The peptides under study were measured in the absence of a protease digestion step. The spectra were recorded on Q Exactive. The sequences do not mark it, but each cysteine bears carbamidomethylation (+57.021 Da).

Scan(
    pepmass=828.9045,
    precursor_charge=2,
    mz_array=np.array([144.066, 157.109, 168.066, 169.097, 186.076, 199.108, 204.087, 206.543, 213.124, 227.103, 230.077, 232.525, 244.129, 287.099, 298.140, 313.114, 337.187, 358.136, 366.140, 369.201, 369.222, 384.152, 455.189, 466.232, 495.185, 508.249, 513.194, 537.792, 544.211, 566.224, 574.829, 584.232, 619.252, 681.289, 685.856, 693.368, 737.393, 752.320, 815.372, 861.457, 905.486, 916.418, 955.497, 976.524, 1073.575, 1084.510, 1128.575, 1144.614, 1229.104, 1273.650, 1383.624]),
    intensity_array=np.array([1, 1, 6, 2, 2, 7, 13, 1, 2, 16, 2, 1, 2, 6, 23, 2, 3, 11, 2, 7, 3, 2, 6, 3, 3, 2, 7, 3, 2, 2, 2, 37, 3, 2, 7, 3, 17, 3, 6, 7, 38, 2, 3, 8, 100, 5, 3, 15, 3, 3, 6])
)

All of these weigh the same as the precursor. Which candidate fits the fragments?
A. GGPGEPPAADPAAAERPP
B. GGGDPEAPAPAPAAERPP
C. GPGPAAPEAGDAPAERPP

The answer is B. In terms of matched b and y ions, the counts are 2 for A, 15 for B and 3 for C.

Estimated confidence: very strong
Peak annotations: int AP (169.097), int PE-CO (199.108), y2 (213.124), int PE (227.103), int GGD (230.077), b4 (287.099), int PEA (298.140), int APAP (337.187), b5-H2O (366.140), y3 (369.222), b5 (384.152), int PEAPA (466.232), b6-H2O (495.185), b6 (513.194), b7-H2O (566.224), b7 (584.232), b8 (681.289), y14++ (685.856), y7 (737.393), b9 (752.320), y9 (905.486), y10 (976.524), y11 (1073.575), y12 (1144.614), y13 (1273.650)